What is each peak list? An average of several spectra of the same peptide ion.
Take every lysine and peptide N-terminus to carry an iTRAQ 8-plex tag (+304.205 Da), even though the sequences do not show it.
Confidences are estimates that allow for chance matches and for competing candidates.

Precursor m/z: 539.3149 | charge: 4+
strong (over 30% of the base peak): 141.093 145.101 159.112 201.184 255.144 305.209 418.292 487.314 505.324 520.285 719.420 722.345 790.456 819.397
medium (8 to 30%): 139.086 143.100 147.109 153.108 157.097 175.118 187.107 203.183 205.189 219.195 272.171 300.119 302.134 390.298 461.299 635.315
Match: ISVDALKPSDTFPR 99%
Modifications: only the fixed ones
Monoisotopic mass: 2153.2306 Da
Explained intensity: 75%
Protein: Glycine dehydrogenase (decarboxylating) 2, mitochondrial (GLDP2, O80988)
Protein positions: 73-86
Species: Arabidopsis thaliana
Residues the ladder does not order: V3-D4, L6-K7, T11-F12
Peak annotations: 159.112: internal-SV-CO | 175.118: y1 | 187.107: internal-SV | 255.144: y2-NH3 | 272.171: y2 | 300.119: internal-PSD | 302.134: internal-SVD | 305.209: whole tag | 390.298: a1 | 418.292: b1 | 487.314: b2-H2O | 505.324: b2 | 520.285: y4 | 635.315: y5 | 719.420: b4 | 722.345: y6 | 790.456: b5 | 819.397: y7

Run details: The sample was prepared from Arabidopsis thaliana. Acquired with HCD fragmentation.